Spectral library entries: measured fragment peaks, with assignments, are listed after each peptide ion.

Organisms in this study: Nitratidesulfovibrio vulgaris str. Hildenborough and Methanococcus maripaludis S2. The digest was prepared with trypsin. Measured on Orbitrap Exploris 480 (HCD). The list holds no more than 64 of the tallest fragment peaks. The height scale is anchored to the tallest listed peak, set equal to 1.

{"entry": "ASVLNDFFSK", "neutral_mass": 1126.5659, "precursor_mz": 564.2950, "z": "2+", "ms2": [[110.072, 0.052], [113.072, 0.042], [120.081, 0.139, "imm F"], [129.103, 0.155, "y_1-H2O"], [130.087, 0.027, "y_1-NH3"], [131.082, 0.136, "a_2"], [136.076, 0.035], [141.067, 0.026, "b_2-H2O"], [143.119, 0.022], [147.113, 0.069, "y_1"], [159.077, 0.181, "b_2"], [159.113, 0.145, "int. SV-CO"], [173.129, 0.065], [175.120, 0.042], [183.114, 0.021], [183.151, 0.021], [185.166, 0.149, "int. VL-CO"], [187.109, 0.081, "int. SV"], [199.181, 0.040], [201.125, 0.026], [212.141, 0.027], [213.161, 0.060, "int. VL"], [216.135, 0.024, "y_2-H2O"], [226.120, 0.035], [228.136, 0.043, "int. LN"], [230.079, 0.027, "int. ND"], [234.146, 0.147, "y_2"], [240.135, 0.445, "b_3-H2O"], [258.146, 0.114, "b_3"], [288.205, 0.031], [343.163, 0.058, "int. LND"], [371.231, 0.025, "b_4"], [377.147, 0.106, "int. NDF"], [381.214, 0.171, "y_3"], [435.722, 0.028, "y_7++"], [445.210, 0.023], [450.295, 0.049], [462.236, 0.034], [490.230, 0.049, "int. LNDF"], [507.312, 0.022], [507.811, 0.026], [524.213, 0.041, "int. NDFF"], [528.284, 0.181, "y_4"], [530.332, 0.026], [555.350, 0.022], [555.840, 0.025], [637.300, 0.026], [643.311, 0.171, "y_5"], [658.393, 0.100], [688.409, 0.036], [739.353, 0.033], [740.323, 0.066, "y_6-NH3"], [746.433, 0.032], [757.355, 0.832, "y_6"], [768.330, 0.029], [771.477, 0.137], [852.426, 0.027, "y_7-H2O"], [853.411, 0.041, "y_7-NH3"], [870.440, 1.000, "y_7"], [881.409, 0.032], [899.572, 0.042], [901.520, 0.049], [969.505, 0.229, "y_8"], [1056.544, 0.077, "y_9"]]}
Chance of being right: 99%

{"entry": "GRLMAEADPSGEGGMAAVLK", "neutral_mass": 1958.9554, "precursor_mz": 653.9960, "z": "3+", "ms2": [[102.055, 0.073, "imm E"], [120.081, 0.087], [129.103, 0.218, "y_1-H2O"], [136.076, 0.075], [147.113, 0.140, "y_1"], [169.098, 0.074], [171.150, 0.282], [175.120, 0.120], [185.057, 0.075], [185.092, 0.104], [186.088, 0.524], [187.072, 0.075], [187.145, 0.104], [199.145, 0.242], [199.181, 0.132], [201.124, 0.085], [203.067, 0.102], [227.176, 0.089], [231.062, 0.233], [285.157, 0.486], [344.146, 0.086], [398.241, 0.178], [500.928, 0.100], [529.295, 0.077, "b_5"], [558.792, 0.265, "y_12++"], [597.801, 0.330], [645.335, 0.094], [658.336, 0.191, "b_6"], [666.342, 0.098], [666.841, 0.129], [671.808, 0.089], [681.359, 0.111], [689.412, 0.077, "y_7"], [702.364, 0.111], [729.375, 0.150, "b_7"], [741.884, 0.094], [743.369, 0.082], [746.426, 0.334, "y_8"], [750.389, 0.319], [750.888, 0.931], [796.387, 0.595], [808.397, 0.177], [823.419, 0.072], [844.403, 1.000, "b_8"], [858.507, 0.106], [864.943, 0.072], [875.473, 0.071, "y_9"], [879.429, 0.080], [894.462, 0.076], [909.472, 0.534], [932.492, 0.247, "y_10"], [1008.506, 0.113], [1009.507, 0.152], [1019.524, 0.163, "y_11"], [1022.555, 0.297], [1029.500, 0.080], [1074.505, 0.085], [1080.495, 0.093], [1097.541, 0.156], [1101.578, 0.082], [1102.585, 0.087], [1107.568, 0.102], [1108.574, 0.228], [1116.574, 0.081, "y_12"]]}
Chance of being right: 99%

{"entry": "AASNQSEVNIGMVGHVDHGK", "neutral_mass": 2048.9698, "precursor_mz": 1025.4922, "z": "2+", "ms2": [[113.931, 0.118], [113.942, 0.385], [114.042, 0.053], [114.054, 0.122], [120.081, 0.094], [129.102, 0.056, "y_1-H2O"], [204.134, 0.093, "y_2"], [229.119, 0.086], [245.077, 0.054], [263.103, 0.063], [291.167, 0.620], [341.192, 0.087, "y_3"], [360.106, 0.061], [376.187, 0.061], [388.182, 0.062], [392.145, 0.046], [406.194, 0.579], [445.273, 0.041], [456.222, 0.058, "y_4"], [472.214, 0.062, "b_5"], [473.197, 0.056], [491.215, 0.134], [507.172, 0.226], [517.231, 0.141], [535.237, 0.603], [542.216, 0.042, "b_6-NH3"], [594.204, 0.048], [620.257, 0.098], [622.200, 0.069], [650.264, 0.295], [651.259, 0.065], [688.289, 0.047, "b_7"], [693.359, 0.050], [695.304, 0.041], [717.267, 0.045], [735.286, 0.276], [749.377, 0.123, "y_7"], [779.324, 0.079], [797.333, 1.000], [805.323, 0.039], [822.316, 0.185], [823.337, 0.074], [848.434, 0.082, "y_8"], [861.327, 0.062], [879.348, 0.096], [897.351, 0.072], [901.403, 0.040, "b_9"], [911.425, 0.049], [912.363, 0.133], [945.453, 0.049, "y_18-H2O++"], [954.459, 0.053, "y_18++"], [962.496, 0.610], [979.474, 0.039, "y_9"], [989.425, 0.065], [1007.435, 0.418], [1014.490, 0.074, "b_10"], [1016.493, 0.103, "precursor-H2O++"], [1016.988, 0.192, "precursor-NH3++"], [1036.502, 0.249, "y_10"], [1149.585, 0.071, "y_11"], [1263.640, 0.146, "y_12"], [1264.628, 0.091], [1362.693, 0.097, "y_13"], [1578.761, 0.055, "y_15"]]}
Chance of being right: 99%

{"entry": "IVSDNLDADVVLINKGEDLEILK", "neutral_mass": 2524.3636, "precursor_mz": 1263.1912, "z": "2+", "ms2": [[129.102, 0.156, "y_1-H2O"], [140.361, 0.170], [140.417, 0.126], [147.113, 0.124, "y_1"], [185.165, 0.145, "a_2"], [213.160, 0.133, "b_2"], [260.197, 0.272, "y_2"], [317.110, 0.093, "int. SDN"], [373.281, 0.239, "y_3"], [430.194, 0.161, "int. SDNL"], [502.326, 0.142, "y_4"], [512.235, 0.145, "b_5-NH3"], [529.265, 0.241, "b_5"], [543.280, 0.090], [545.219, 0.173], [614.350, 0.092, "a_6"], [615.410, 0.426, "y_5"], [625.319, 0.138, "b_6-NH3"], [642.350, 0.212, "b_6"], [725.468, 0.104], [730.439, 0.145, "y_6"], [731.286, 0.182], [757.376, 0.315, "b_7"], [786.361, 0.150], [811.392, 0.085, "b_8-NH3"], [813.330, 0.085], [828.415, 0.109, "b_8"], [830.352, 0.214], [885.007, 0.226, "y_16++"], [899.448, 0.238], [912.405, 0.087], [916.500, 0.552, "y_8"], [929.427, 0.243], [942.516, 0.142, "y_17++"], [943.438, 0.492, "b_9"], [999.063, 0.104, "y_18++"], [1012.531, 0.304, "b_19++"], [1024.501, 0.100, "b_10-H2O"], [1025.472, 0.138, "b_10-NH3"], [1042.508, 0.455, "b_10"], [1044.593, 0.225, "y_9"], [1056.088, 0.282, "y_19++"], [1056.559, 0.155], [1077.057, 0.140, "b_20++"], [1113.587, 0.156, "y_20++"], [1123.571, 0.087, "b_11-H2O"], [1124.569, 0.094, "b_11-H2O M+1"], [1125.611, 0.139], [1133.598, 0.085, "b_21++"], [1141.580, 0.375, "b_11"], [1155.593, 0.107], [1157.115, 0.621, "y_21++"], [1158.637, 1.000, "y_10"], [1206.646, 0.111, "y_22++"], [1254.182, 0.231, "precursor-H2O++"], [1254.675, 0.618, "b_12"], [1271.722, 0.602, "y_11"], [1367.747, 0.123, "b_13"], [1384.809, 0.823, "y_12"], [1483.872, 0.595, "y_13"], [1582.937, 0.309, "y_14"], [1697.982, 0.200, "y_15"], [1769.009, 0.196, "y_16"], [1884.026, 0.200, "y_17"]]}
Chance of being right: 99%